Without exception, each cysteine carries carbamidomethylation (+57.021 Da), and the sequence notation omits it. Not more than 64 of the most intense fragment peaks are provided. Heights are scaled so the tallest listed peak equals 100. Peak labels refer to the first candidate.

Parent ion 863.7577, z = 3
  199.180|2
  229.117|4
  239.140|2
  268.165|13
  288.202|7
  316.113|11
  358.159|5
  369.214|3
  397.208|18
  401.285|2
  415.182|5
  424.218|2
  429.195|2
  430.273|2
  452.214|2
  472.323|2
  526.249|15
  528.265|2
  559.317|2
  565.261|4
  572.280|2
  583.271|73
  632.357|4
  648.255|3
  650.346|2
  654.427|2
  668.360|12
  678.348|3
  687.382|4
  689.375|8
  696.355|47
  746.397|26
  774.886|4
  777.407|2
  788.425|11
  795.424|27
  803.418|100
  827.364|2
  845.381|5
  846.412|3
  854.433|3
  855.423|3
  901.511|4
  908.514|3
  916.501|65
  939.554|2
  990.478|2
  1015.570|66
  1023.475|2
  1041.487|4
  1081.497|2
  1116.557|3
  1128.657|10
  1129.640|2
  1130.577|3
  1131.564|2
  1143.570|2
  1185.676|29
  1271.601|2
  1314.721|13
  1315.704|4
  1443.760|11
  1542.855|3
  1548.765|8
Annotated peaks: 788.425 -> y7, 1548.765 -> y14, 288.202 -> y2, 845.381 -> b8, 774.886 -> y14^2+, 901.511 -> y8, 687.382 -> y6, 1041.487 -> b10, 1130.577 -> y10, 827.364 -> b8-H2O, 559.317 -> y5, 452.214 -> b5-H2O, 430.273 -> y4, 1023.475 -> b10-H2O
Top candidate: ESGPVLDM[Oxidation]PVPSSFNDITQEAALR
Est. probability: 90%
Formula: C111H177N29O40S; Matched intensity: 9%; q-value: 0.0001; Organism: Mus musculus; Residues the ladder does not order: E1-M8, P9-V10, P11-F14, N15-D16, L23-R24

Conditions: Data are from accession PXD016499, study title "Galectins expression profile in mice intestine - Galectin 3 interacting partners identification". Organism(s): Mus musculus. Sample conditions: strain: C57BL/6; material: jejunum enterocytes. Digest: trypsin. MS/MS fragmentation: HCD.